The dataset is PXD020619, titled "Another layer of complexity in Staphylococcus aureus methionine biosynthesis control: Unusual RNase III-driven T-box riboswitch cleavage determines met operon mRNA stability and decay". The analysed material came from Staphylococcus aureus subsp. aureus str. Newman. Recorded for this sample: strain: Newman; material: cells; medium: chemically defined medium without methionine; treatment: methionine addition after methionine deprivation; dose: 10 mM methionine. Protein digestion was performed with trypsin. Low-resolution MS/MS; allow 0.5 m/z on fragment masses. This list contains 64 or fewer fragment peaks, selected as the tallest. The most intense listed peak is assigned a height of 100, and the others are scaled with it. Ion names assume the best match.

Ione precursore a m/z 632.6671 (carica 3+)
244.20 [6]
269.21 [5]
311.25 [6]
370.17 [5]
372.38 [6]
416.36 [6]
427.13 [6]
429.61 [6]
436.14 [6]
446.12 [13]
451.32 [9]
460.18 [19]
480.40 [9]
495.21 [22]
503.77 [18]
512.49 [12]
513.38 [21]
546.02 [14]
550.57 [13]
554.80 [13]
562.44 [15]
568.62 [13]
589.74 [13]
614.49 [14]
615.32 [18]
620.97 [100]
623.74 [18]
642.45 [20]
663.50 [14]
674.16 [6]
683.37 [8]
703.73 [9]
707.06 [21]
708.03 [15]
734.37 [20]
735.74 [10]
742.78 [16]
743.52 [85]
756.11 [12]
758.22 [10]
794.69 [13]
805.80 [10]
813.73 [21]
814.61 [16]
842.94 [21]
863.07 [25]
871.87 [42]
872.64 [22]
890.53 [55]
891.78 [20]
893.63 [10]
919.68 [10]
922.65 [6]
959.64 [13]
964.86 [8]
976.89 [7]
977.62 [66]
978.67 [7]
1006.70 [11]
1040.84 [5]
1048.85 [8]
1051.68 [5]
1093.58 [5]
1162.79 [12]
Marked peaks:
743.52  y(6)
977.62  y(8)
890.53  y(7)
871.87  b(16)++
513.38  y(4)
642.45  y(5)
503.77  b(10)++
663.50  b(6)
568.62  b(11)-H2O++
1162.79  y(10)
1006.70  b(10)
758.22  b(14)++
919.68  b(9)
451.32  b(9)-H2O++
683.37  b(13)-H2O++
978.67  y(8) iso1
372.38  y(6)++
674.16  y(12)++
269.21  y(2)
Match: IGK(+8.01)DQIANASFTEMLNK(+8.01) 99%
Mods: a heavy SILAC label on K3 and a heavy SILAC label on K17; Formula: C69[13C]12H134N18[15N]4O27S; Calculated mass: 1894.9793 Da; Precursor error: +0.1 ppm; Cleavages seen: 11 of 16; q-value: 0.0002; From protein: Foldase protein PrsA (prsA, A6QI23); Taxon: Staphylococcus aureus